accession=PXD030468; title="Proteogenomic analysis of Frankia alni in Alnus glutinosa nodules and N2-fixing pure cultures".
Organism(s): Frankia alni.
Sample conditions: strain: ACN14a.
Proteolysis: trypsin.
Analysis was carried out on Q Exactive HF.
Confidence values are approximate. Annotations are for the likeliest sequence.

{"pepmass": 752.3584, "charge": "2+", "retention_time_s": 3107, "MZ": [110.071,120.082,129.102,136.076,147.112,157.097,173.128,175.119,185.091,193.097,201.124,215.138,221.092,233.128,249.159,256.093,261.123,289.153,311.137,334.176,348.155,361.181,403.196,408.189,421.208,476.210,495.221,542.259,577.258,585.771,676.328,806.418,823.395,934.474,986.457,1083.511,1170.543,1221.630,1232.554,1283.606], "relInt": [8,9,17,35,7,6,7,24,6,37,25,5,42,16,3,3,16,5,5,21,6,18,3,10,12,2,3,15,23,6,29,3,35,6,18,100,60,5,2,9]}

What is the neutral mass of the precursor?
1502.702 Da. Working: subtract the proton mass 1.00728 from the m/z, then multiply by 2.

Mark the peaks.
- y(1) +R, 175.12
- y(3) +AD, 361.18
- y(4) +D, 476.21
- y(5) +T, 577.26
- y(6) +V, 676.33
- y(7) +F, 823.40
- y(8) +Y, 986.46
- y(9) +P, 1083.51
- y(9)++, 542.26
- y(10) +S, 1170.54
- y(10)++, 585.77
- b(2) +GY, 221.09
- b(3) +I, 334.18
- b(4) +S, 421.21
- b(4)-H2O, 403.20
- a(2), 193.10
- internal SP-CO, 157.10
- internal IS-CO, 173.13
- internal SP, 185.09
- internal IS, 201.12
- internal PY-CO, 233.13
- internal PY, 261.12
- internal YF, 311.14
- internal SPY, 348.16
- internal PYF, 408.19
- internal SPYF, 495.22
- immonium F, 120.08
- immonium Y, 136.08

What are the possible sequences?
GYISPYFVTDADR
Confidence in the match: very strong, 99%

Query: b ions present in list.
b2, b3 and b4.

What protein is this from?
Chaperonin GroEL 4 (groEL4, Q0RB64), residues 196 to 208; number of other genes with the same peptide: 2.

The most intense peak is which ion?
Peak at m/z 1083.511, assigned y(9): the last 9 residues (PYFVTDADR), charge 1+.

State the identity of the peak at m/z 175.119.
At m/z 175.119: y(1), corresponding to the last residue (R), charge 1+.